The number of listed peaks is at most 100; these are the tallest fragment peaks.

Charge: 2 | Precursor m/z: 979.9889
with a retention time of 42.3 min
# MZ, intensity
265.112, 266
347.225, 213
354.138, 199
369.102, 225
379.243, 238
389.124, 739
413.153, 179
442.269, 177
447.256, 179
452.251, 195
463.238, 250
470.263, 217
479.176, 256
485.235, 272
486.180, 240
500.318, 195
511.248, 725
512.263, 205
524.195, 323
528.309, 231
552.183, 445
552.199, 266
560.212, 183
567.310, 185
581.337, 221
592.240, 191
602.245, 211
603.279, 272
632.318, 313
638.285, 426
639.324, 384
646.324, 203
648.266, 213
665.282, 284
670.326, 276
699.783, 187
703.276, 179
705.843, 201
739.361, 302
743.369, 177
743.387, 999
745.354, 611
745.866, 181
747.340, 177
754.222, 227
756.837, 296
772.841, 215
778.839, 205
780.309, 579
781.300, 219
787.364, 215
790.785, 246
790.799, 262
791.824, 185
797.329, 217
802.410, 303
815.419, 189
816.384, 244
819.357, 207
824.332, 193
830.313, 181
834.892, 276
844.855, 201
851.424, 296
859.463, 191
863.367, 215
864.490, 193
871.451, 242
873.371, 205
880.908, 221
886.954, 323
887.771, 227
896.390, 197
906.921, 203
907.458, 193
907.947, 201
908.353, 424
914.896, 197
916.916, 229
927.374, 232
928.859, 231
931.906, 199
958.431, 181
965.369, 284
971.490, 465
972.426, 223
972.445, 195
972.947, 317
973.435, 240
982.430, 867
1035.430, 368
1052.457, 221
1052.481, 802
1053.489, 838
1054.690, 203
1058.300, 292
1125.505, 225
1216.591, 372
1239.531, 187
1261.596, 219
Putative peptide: GEGILPDGGEYKPPSDSLK, probability 98%
Mods: none | Calculated monoisotopic mass: 1957.9633 Da | Precursor mass error: -0.0 ppm | Backbone bonds with an ion: 9 of 18 | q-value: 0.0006 | Stretches of unproven order: G1-E2, G3-L5, G9-K12, S15-D16, S17-L18
Labelled peaks: y3 at 347.23 | b5-H2O at 452.25 | b5 at 470.26 | b6 at 567.31 | y12^2 at 639.32 | b14^2 at 705.84 | b8 at 739.36 | y7 at 743.39 | y14^2 at 745.35 | y17^2 at 886.95 | b18^2 at 906.92 | parent-NH3^2 at 971.49 | b12 at 1216.59

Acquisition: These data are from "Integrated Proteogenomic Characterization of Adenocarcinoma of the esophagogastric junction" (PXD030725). The biological material was derived from Homo sapiens. Sample conditions: material: esophagogastric junction tissue. Enzyme used for proteolysis: trypsin. Mass spectrometer: autoflex.